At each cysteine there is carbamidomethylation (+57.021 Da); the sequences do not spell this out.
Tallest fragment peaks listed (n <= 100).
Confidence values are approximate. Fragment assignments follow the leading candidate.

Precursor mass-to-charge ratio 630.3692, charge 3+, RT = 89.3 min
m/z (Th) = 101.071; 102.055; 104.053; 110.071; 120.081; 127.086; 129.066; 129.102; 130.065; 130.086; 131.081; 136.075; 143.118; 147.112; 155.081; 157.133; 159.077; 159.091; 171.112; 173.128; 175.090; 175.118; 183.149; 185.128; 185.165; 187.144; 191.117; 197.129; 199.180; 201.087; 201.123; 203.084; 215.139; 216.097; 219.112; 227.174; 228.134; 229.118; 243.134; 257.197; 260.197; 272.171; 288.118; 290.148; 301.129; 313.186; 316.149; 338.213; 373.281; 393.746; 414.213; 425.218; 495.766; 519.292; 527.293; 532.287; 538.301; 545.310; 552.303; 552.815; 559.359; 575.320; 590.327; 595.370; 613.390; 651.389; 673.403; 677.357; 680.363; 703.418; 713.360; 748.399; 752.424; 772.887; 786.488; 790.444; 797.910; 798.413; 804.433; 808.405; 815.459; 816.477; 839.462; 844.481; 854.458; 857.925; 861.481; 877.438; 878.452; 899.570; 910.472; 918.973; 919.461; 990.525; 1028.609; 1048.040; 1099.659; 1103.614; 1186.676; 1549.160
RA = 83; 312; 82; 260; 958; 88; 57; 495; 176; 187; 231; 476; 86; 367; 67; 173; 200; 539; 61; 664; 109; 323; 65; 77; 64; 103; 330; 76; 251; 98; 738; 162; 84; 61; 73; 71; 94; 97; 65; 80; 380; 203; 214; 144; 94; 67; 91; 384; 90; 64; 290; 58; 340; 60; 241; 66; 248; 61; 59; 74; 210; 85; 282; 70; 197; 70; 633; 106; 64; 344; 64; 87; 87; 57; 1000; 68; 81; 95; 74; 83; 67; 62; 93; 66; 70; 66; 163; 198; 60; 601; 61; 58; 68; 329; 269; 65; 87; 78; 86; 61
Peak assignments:
| m/z | ion |
|---|---|
| 102.055 | immonium E |
| 120.081 | immonium F |
| 129.102 | b2^2+ |
| 130.086 | y1-17 |
| 131.081 | int. SA-28 |
| 147.112 | y1 |
| 157.133 | int. AI-28 |
| 159.077 | int. SA |
| 159.091 | immonium W |
| 173.128 | int. IS-28 |
| 185.128 | int. AI |
| 187.144 | y3^2+ |
| 199.180 | int. LL-28 |
| 201.087 | int. AE |
| 201.123 | int. IS |
| 215.139 | int. EL-28 |
| 227.174 | int. LL |
| 228.134 | int. LN |
| 243.134 | int. EL |
| 257.197 | b2 |
| 260.197 | y2 |
| 288.118 | int. SAE |
| 301.129 | int. NW |
| 373.281 | y3 |
| 393.746 | y6^2+ |
| 414.213 | int. LNW |
| 495.766 | b9^2+ |
| 519.292 | b4 |
| 527.293 | int. LLNW |
| 552.303 | b10^2+ |
| 559.359 | y4 |
| 590.327 | b5 |
| 673.403 | y5 |
| 703.418 | b6 |
| 786.488 | y6 |
| 790.444 | b7 |
| 815.459 | b14^2+ |
| 861.481 | b8 |
| 899.570 | y7 |
| 990.525 | b9 |
| 1028.609 | y8 |
| 1099.659 | y9 |
| 1103.614 | b10 |
| 1186.676 | y10 |
Sequence: KKFDAISAELLNWILK
Confidence: 99%
Could also be: none
Mods: none
Elemental formula: C90H145N21O23
Explained intensity: 65%
Bond coverage: 13 of 15
From protein: Utrophin (UTRN, P46939)
Residues: 690-705
Species: Homo sapiens
Precursor neutral mass: 1888.086 Da
Stretches of unproven order: F3-D4

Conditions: Source organism: Homo sapiens. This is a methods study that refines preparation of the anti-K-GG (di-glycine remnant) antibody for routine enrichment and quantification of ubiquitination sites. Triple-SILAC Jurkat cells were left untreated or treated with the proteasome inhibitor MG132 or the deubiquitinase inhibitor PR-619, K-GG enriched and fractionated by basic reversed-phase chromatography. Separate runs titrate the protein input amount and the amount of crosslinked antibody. Digestion enzyme: trypsin. Fragmentation used: HCD.